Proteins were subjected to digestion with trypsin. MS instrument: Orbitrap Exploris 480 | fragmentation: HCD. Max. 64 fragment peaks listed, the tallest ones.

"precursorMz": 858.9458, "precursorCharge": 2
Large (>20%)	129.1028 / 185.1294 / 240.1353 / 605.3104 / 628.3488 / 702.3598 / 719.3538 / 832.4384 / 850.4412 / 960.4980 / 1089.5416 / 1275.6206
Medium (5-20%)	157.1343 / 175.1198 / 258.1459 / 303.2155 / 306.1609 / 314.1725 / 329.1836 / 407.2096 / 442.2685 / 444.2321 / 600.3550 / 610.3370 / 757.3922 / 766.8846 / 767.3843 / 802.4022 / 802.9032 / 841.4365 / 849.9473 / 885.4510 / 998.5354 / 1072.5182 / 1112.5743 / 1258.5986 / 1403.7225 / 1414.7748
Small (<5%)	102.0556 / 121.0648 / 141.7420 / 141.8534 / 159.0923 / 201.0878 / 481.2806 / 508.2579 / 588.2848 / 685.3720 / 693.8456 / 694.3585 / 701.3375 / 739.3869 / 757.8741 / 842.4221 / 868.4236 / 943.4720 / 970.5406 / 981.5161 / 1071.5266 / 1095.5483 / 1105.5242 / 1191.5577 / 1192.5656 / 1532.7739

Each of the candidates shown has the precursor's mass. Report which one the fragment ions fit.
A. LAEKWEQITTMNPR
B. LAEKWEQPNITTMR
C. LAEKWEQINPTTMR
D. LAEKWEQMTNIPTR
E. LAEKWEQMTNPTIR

Choose C, LAEKWEQINPTTMR. b and y ions that find a matching peak: 18 for A, 20 for B, 23 for C, 17 for D and 17 for E.

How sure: 99%
Assignments:
immonium E 102.0556
a(2) 157.1343
immonium W 159.0923
y(1) 175.1198
b(2) 185.1294
AE internal 201.0878
EK-H2O internal 240.1353
EK internal 258.1459
y(2) 306.1609
b(3) 314.1725
AEK internal 329.1836
y(3) 407.2096
b(4) 442.2685
y(4) 508.2579
y(5)-NH3 588.2848
a(5) 600.3550
y(5) 605.3104
b(5)-H2O 610.3370
b(5) 628.3488
y(11)-NH3 2+ 693.8456
y(6)-H2O 701.3375
y(11) 2+ 702.3598
y(6) 719.3538
b(6)-H2O 739.3869
b(6) 757.3922
y(12)-H2O 2+ 757.8741
y(12) 2+ 766.8846
y(12) 2+ isotope 767.3843
y(13) 2+ 802.4022
y(13) 2+ isotope 802.9032
y(7) 832.4384
precursor-H2O 2+ 849.9473
b(7)-NH3 868.4236
b(7) 885.4510
y(8)-NH3 943.4720
y(8) 960.4980
a(8) 970.5406
b(8)-NH3 981.5161
b(8) 998.5354
y(9)-H2O 1071.5266
y(9)-NH3 1072.5182
y(9) 1089.5416
b(9)-NH3 1095.5483
b(9) 1112.5743
y(10)-NH3 1258.5986
y(10) 1275.6206
y(11) 1403.7225
y(12) 1532.7739